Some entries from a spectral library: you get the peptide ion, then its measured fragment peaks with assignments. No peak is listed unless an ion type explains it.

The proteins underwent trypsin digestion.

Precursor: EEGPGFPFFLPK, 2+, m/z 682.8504
102.056   20 [a1]
120.081   99 [Imm-F]
127.087   15 [int GP-CO]
129.102   46 [y1-H2O]
130.086   12 [y1-NH3]
147.113   32 [y1]
155.081   17 [int GP]
183.150   21 [int LP-CO]
211.145   17 [int LP]
212.103   18 [int GPG]
231.097   28 [a2]
241.082   29 [b2-H2O]
244.166   82 [y2]
245.130   15 [int FP]
357.252   15 [y3]
392.197   37 [int FPF]
452.177   29 [b5-H2O]
505.280   21 [int PFFL]
525.296   21 [y9^2]
748.441   100 [y6]
952.537   15 [y8]
1106.606   17 [y10]
Est. probability: 0.99